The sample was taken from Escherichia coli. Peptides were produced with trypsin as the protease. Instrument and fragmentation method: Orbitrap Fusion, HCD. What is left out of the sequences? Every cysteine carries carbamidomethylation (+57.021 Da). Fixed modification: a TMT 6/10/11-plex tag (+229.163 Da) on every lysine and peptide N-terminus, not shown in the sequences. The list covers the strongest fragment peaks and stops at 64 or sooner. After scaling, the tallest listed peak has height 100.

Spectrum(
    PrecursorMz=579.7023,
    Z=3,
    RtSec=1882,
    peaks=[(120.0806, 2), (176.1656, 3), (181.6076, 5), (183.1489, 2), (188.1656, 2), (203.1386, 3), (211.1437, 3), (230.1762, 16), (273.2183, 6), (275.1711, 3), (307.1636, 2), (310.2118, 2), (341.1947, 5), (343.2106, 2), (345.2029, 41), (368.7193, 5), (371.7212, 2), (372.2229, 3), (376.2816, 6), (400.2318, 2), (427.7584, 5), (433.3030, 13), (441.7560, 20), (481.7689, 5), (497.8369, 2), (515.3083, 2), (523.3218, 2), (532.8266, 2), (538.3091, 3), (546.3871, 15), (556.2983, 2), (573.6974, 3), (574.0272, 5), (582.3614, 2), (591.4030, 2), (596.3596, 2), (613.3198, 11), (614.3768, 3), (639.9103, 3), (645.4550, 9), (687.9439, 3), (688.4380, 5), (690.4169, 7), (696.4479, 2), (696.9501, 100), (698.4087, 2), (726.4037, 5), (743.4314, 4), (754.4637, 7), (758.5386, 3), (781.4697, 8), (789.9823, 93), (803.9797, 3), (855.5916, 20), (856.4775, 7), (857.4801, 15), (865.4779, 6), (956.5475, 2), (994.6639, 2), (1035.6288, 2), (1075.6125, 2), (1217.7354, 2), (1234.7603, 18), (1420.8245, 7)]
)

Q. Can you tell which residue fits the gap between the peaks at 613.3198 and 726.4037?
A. The interval measures 113.0839 and matches leucine or isoleucine (L/I), residue mass 113.0841.

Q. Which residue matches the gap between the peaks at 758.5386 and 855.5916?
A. Gap of 97.0530 observed, consistent with residue mass 97.0528 for proline (P).

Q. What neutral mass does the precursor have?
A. Mass (neutral) 1736.085 Da, computed as (m/z − 1.00728) × 3.

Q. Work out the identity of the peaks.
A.
  376.2816 y(1)
  433.3030 y(2)
  546.3871 y(3)
  645.4550 y(4)
  758.5386 y(5)
  855.5916 y(6)
  591.4030 y(9) 2+
  696.9501 y(11) 2+
  345.2029 b(1)
  556.2983 b(3)
  613.3198 b(4)
  726.4037 b(5)
  441.7560 b(6) 2+
  596.3596 b(9) 2+
  994.6639 y(7)-NH3
  497.8369 y(7)-NH3 2+
  639.9103 y(10)-NH3 2+
  688.4380 y(11)-NH3 2+
  865.4779 b(6)-NH3
  481.7689 b(7)-NH3 2+
  1075.6125 b(8)-NH3
  538.3091 b(8)-NH3 2+
  698.4087 a(5)
  573.6974 precursor-H2O 3+
  574.0272 precursor-NH3 3+
  183.1489 int PL-CO
  211.1437 int PL

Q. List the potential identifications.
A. DPNGIRPLVLGK
Est. probability: 0.99
Runners-up: n/a

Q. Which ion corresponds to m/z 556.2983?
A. Ion: b(3). m/z: 556.2983. Corresponds to the first 3 residues (DPN), charge 1+.

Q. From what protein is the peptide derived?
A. Amidophosphoribosyltransferase (purF, P0AG16), residues 184 to 195.

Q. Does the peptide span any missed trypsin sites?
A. Zero missed sites.